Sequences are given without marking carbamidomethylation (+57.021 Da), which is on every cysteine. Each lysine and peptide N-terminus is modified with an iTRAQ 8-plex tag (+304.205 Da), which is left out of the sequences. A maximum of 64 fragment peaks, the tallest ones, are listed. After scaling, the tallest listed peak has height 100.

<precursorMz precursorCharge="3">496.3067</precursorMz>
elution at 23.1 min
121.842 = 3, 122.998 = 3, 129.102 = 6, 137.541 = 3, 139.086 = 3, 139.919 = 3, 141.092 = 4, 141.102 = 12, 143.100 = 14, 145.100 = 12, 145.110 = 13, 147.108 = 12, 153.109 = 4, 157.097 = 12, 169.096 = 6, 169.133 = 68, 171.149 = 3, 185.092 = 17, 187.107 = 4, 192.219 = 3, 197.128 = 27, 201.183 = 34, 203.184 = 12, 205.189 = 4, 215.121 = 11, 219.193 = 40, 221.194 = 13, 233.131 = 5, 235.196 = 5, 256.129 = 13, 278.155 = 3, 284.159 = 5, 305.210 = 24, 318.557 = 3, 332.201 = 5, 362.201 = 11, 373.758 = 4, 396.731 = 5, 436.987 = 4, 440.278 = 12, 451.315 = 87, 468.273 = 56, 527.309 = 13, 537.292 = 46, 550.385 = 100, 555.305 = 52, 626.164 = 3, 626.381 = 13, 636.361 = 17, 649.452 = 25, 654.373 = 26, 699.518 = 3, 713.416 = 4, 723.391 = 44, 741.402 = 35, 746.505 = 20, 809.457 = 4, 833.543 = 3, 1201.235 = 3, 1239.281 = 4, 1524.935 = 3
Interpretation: YSVSPVVK (confidence 0.99)
Mods: only the fixed ones | Calculated monoisotopic mass: 1485.9016 Da | Precursor mass error: -2.3 ppm | Share of listed intensity explained: 71% | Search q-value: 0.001 | Neutral mass: 1485.898 Da | Order not fixed by the main ion series: none
Identified fragments: 451.315 y1+, 550.385 y2+, 649.452 y3+, 746.505 y4+, 373.758 y4++, 833.543 y5+, 468.273 b1+, 555.305 b2+, 654.373 b3+, 741.402 b4+, 537.292 b2-H2O+, 636.361 b3-H2O+, 723.391 b4-H2O+, 440.278 a1+, 527.309 a2+, 626.381 a3+, 157.097 internal SP-CO, 169.096 internal SV-H2O, 169.133 internal PV-CO, 185.092 internal SP, 187.107 internal SV, 197.128 internal PV, 284.159 internal VSP, 305.210 tag ion

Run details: Sample source (organism): Prorocentrum donghaiense. Recorded for this sample: material: cells; medium: K medium in filtered seawater (30 psu); itraq mix: 19, 22, 25 and 28 °C, two biological replicates each. Proteolytic enzyme: trypsin. Run on Q Exactive, fragmented with HCD.